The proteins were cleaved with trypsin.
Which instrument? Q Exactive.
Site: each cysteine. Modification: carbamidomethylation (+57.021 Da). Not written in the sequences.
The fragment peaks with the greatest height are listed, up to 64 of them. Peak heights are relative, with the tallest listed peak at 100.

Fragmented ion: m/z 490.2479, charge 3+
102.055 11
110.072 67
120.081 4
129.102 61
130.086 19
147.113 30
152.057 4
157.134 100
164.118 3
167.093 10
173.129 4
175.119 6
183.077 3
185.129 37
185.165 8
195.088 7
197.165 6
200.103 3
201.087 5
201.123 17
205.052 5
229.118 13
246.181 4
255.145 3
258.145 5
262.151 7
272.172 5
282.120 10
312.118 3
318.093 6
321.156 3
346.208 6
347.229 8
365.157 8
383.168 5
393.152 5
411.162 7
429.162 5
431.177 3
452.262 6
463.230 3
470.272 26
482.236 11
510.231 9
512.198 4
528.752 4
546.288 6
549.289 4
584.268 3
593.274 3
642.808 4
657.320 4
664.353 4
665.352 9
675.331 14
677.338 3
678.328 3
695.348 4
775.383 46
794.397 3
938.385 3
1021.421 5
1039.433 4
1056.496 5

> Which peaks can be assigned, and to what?
102.055	imm. E
110.072	imm. H
129.102	y1-H2O
130.086	y1-NH3
147.113	y1
157.134	a2
167.093	internal GH-CO
173.129	internal TV-CO
185.129	b2
195.088	internal GH
201.123	internal TV
229.118	internal VE
246.181	y2
282.120	internal SGH
347.229	y3
411.162	internal ESGH
429.162	internal PESD
528.752	y10²⁺
549.289	y5
584.268	y11-H2O²⁺
593.274	y11²⁺
642.808	y12²⁺
678.328	y6
775.383	y7
1056.496	y10

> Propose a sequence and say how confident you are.
1. ALVESGHPESDTVK (confidence 0.99)

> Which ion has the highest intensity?
At m/z 157.134 the ion is a2, which denotes the first 2 residues (AL), charge 1+, minus CO.

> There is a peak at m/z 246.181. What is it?
Peak m/z 246.181 -> y2: the last 2 residues (VK), charge 1+.